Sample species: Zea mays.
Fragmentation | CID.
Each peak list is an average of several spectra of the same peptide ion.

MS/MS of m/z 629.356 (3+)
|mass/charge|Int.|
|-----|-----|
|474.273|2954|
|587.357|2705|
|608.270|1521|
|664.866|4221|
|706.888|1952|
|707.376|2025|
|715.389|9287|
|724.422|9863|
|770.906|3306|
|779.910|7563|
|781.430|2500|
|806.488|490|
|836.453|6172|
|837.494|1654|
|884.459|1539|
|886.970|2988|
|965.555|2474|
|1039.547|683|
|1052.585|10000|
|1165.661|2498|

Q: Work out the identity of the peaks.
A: 474.27 [y3] | 587.36 [y4] | 664.87 [y10^2] | 706.89 [b12^2] | 707.38 [y5-NH3] | 715.39 [y11^2] | 724.42 [y5] | 770.91 [y12-H2O^2] | 779.91 [y12^2] | 836.45 [y13^2] | 837.49 [y6] | 886.97 [y14^2] | 965.56 [y7] | 1052.59 [y8] | 1165.66 [y9]

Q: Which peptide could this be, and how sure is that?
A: ITLETYISQIHIWLR [99%]

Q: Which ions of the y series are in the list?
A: y3, y4, y5, y6, y7, y8, y9, y10, y11, y12, y13 and y14.

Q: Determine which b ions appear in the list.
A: b12.

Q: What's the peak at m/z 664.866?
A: That's y10^2 at m/z 664.866, in other words the last 10 residues (YISQIHIWLR), charge 2+.